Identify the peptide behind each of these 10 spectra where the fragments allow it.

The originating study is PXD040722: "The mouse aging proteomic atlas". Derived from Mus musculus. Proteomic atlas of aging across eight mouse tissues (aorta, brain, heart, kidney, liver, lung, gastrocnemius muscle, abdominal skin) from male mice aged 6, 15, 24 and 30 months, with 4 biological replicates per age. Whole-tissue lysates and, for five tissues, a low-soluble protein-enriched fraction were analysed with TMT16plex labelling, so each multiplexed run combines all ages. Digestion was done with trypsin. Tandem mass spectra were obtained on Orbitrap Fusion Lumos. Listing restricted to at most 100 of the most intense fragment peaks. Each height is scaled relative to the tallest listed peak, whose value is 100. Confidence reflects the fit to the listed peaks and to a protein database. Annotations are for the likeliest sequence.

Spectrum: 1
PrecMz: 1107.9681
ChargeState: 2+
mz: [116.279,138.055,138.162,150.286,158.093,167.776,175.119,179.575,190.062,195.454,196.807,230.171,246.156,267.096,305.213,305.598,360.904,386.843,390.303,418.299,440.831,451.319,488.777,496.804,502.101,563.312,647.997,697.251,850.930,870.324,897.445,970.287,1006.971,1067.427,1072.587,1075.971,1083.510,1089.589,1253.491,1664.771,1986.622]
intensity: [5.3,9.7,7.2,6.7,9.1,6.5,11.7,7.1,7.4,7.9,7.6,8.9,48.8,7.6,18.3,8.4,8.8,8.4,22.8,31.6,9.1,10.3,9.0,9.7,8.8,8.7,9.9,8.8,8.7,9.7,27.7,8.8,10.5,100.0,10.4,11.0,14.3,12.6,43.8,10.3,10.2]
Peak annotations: -
Proposed sequence: no peptide assigned
Neutral mass: 2213.922 Da

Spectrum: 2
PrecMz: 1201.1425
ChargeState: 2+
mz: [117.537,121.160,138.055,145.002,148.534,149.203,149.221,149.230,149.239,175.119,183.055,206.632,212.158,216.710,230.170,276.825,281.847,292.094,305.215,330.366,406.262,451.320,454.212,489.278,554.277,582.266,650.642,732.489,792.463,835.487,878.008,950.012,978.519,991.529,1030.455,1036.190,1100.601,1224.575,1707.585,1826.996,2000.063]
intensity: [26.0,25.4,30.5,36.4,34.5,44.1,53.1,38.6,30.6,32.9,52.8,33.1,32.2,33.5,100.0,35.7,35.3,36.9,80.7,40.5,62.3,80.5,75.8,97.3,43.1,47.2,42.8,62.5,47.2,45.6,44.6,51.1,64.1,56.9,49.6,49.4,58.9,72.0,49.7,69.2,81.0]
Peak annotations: -
Proposed sequence: unassigned
Neutral mass: 2400.270 Da

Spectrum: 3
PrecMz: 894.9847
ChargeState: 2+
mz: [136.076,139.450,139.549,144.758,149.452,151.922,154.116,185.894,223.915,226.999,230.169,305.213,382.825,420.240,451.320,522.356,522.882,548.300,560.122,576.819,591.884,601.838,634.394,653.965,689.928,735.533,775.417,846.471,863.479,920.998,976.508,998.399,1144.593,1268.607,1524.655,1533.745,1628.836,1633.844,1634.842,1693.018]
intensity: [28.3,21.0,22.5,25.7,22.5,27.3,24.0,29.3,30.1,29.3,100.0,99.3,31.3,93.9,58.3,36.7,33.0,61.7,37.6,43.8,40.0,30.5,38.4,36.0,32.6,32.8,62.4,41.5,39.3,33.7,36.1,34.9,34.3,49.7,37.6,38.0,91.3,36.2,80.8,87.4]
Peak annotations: y1 +K[TMTpro] (451.320); y2 +A (522.356); b1 +[TMTpro]-D (420.240); b2 +Q (548.300); b4 +VQ (775.417); b5 +A (846.471); imm Y (136.076); cleaved tag (305.213)
Proposed sequence: [TMTpro]-DQVQAEYEAK[TMTpro]
Match probability: 85%
Runners-up: none in contention
Monoisotopic mass: 1787.9551 Da
Cleavages seen: 6 of 9
From protein: Sorting nexin-30 (Snx30, Q8CE50)
Location: 345-354
Neutral mass: 1787.955 Da

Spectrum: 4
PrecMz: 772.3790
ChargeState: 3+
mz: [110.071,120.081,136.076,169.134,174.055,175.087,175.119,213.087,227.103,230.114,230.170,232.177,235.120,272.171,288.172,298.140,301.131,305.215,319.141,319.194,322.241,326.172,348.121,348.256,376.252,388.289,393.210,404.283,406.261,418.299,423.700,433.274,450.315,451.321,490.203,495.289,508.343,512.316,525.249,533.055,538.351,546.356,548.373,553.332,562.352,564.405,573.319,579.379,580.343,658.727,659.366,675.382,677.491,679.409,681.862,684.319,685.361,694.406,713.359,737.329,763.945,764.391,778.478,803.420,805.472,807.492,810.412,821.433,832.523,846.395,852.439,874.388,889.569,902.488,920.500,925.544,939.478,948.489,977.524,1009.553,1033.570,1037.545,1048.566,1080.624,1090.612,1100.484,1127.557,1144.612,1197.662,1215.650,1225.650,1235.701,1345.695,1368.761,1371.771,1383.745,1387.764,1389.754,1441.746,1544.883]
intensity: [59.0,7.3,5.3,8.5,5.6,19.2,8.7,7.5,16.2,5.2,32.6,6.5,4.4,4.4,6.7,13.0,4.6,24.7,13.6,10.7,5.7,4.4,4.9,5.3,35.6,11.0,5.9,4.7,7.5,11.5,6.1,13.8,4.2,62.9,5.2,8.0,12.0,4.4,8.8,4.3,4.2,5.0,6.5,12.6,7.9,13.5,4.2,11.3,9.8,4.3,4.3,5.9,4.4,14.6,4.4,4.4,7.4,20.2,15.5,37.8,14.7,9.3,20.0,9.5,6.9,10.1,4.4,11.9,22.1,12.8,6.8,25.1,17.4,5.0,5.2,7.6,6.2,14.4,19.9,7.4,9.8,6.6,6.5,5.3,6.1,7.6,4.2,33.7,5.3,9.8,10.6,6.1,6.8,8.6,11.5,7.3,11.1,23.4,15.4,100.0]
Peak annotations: y1 +R (175.119); y7 (675.382); y9 +SW (948.489); y11 +PV (1144.612); y12 +A (1215.650); y14 +PE (1441.746); b1 +[+304.2071]-A (376.252); b2 +C[+45.9877] (525.249); b4 +PD (737.329); b5 +H (874.388); b7 +PE (1100.484); b10++ +APV (684.319); a1 (348.256); a5 (846.395); int. PEA (298.140); imm H (110.071); cleaved tag (305.215)
Proposed sequence: [+304.2071]-AC[+45.9877]PDHPEAPVSWSLGGVSR
Match probability: 90%
Runners-up: none in contention
From protein: SH3 domain and tetratricopeptide repeats 1 (Sh3tc1, G3X9F6)
Location: 460-478
Neutral mass: 2314.115 Da

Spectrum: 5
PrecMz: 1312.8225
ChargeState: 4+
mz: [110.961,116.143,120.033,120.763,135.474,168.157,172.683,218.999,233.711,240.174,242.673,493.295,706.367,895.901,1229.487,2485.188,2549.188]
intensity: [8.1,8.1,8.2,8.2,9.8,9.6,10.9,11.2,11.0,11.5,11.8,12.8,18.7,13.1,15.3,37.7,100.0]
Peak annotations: -
Proposed sequence: no confident match
Neutral mass: 5247.261 Da

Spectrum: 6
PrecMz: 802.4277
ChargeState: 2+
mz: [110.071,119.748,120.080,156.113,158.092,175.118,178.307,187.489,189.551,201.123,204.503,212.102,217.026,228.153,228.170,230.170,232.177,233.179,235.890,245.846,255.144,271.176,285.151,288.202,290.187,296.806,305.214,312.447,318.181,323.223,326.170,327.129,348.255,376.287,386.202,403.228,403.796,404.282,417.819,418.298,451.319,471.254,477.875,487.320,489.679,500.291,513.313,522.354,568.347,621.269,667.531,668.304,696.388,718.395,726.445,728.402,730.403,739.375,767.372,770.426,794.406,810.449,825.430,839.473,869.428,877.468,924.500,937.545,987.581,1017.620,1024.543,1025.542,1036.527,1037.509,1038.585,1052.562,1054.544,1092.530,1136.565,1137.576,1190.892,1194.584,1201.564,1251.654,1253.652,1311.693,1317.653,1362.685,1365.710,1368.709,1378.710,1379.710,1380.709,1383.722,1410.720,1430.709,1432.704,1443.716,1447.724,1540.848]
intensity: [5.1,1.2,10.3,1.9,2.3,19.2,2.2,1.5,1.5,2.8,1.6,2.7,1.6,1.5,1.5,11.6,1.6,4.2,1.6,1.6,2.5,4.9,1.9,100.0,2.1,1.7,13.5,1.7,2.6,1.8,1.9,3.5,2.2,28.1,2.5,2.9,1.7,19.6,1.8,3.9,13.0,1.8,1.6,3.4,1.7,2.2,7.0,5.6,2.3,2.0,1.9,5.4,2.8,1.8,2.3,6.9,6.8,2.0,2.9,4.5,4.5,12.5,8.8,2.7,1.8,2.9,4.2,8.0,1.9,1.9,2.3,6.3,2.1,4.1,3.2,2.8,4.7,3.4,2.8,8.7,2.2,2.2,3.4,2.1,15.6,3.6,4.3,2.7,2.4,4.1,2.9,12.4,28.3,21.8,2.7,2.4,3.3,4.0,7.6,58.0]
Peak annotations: y1 +R (175.118); y2 +L (288.202); y3 +D (403.228); y6 +FFI (810.449); b1 +[TMTpro]-V (404.282); b4 +M[Oxidation]QD (794.406); y1-NH3 (158.092); y2-NH3 (271.176); y3-NH3 (386.202); y9-CH4SO (1136.565); b2-CH4SO (487.320); b4-CH4SO (730.403); b5-CH4SO (877.468); b6-CH4SO (1024.543); a1 (376.287); parent-CH4SO++ (770.426); imm F (120.080); cleaved tag (305.214)
Proposed sequence: [TMTpro]-VM[Oxidation]QDFFIDLR
Match probability: 60%
Runners-up: none in contention
Neutral mass: 1602.841 Da

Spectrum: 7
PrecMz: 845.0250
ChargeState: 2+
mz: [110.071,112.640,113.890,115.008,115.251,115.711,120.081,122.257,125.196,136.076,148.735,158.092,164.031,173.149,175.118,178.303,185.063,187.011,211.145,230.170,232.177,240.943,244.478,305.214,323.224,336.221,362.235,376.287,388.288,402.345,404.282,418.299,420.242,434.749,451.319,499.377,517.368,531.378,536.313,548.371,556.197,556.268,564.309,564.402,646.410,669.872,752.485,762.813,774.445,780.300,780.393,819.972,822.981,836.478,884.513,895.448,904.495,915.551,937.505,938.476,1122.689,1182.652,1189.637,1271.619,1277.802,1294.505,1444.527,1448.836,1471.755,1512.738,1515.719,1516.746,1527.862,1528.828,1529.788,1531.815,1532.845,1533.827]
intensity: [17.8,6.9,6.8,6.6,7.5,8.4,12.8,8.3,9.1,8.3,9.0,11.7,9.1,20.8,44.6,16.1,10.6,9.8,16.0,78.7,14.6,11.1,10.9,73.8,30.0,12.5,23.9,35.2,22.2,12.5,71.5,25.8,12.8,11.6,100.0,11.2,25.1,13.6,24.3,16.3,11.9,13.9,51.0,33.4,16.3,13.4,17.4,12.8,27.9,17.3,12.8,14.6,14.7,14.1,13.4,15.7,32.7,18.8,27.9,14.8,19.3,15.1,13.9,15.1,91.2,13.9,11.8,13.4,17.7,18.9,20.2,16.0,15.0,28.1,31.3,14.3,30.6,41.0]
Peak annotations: -
Proposed sequence: unassigned
Neutral mass: 1688.035 Da

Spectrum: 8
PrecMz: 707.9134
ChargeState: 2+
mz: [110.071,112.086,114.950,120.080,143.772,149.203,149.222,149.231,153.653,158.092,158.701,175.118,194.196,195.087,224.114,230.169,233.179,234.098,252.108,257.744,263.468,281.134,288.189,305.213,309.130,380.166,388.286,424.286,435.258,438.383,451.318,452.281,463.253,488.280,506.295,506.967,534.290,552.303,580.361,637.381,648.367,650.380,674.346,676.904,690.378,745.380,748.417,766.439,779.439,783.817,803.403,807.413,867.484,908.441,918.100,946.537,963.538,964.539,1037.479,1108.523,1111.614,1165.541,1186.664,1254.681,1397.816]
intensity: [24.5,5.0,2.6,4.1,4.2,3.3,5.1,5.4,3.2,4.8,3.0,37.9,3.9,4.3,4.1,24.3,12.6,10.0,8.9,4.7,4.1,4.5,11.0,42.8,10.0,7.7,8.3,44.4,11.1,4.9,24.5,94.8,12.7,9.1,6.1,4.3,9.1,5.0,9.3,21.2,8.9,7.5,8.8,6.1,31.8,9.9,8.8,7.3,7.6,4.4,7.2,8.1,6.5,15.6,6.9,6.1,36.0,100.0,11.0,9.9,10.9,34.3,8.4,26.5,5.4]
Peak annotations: y1 +K[TMTpro] (451.318); y2 +E (580.361); y3 +G (637.381); y6 +PTQ (963.538); b1 +[TMTpro]-F (452.281); b3 +PT (650.380); y4-NH3 (748.417); a1 (424.286); imm F (120.080); cleaved tag (305.213)
Proposed sequence: [TMTpro]-FPTQGEK[TMTpro]
Match probability: 50%
Runners-up: none in contention
Neutral mass: 1413.812 Da

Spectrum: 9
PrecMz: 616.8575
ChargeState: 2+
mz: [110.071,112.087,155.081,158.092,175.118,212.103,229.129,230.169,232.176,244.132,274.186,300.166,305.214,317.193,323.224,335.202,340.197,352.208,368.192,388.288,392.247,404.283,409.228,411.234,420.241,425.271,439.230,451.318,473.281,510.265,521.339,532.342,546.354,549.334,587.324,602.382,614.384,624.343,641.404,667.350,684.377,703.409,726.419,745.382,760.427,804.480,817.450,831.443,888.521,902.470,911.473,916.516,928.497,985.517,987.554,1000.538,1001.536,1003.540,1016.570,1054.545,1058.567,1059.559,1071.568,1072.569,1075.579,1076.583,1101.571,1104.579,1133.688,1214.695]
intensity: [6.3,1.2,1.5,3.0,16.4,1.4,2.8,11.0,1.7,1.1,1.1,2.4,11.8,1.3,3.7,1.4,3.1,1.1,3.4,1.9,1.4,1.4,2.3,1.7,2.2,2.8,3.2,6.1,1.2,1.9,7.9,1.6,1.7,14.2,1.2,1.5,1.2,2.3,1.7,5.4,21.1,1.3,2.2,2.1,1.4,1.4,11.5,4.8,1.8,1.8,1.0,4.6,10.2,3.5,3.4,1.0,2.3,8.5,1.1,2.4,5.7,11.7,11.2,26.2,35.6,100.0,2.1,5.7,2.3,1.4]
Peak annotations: -
Proposed sequence: unassigned
Neutral mass: 1231.700 Da

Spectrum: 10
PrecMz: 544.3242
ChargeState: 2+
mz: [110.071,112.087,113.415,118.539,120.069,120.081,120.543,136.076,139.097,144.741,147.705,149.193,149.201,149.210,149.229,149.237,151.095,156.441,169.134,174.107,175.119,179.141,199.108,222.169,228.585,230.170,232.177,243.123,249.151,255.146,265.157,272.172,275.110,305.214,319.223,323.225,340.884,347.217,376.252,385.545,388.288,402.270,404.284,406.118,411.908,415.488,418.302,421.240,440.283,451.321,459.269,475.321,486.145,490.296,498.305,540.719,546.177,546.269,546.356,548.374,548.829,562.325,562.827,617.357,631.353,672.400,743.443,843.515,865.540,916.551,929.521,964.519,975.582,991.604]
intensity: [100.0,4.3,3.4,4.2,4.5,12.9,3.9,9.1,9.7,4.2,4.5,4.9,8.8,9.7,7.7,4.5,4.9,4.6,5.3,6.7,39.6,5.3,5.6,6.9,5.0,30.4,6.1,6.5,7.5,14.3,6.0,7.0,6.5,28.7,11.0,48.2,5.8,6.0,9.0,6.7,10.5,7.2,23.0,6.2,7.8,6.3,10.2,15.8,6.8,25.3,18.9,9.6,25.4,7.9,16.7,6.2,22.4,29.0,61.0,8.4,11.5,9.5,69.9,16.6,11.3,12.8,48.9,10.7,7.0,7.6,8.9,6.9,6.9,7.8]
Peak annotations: -
Proposed sequence: unidentified
Neutral mass: 1086.634 Da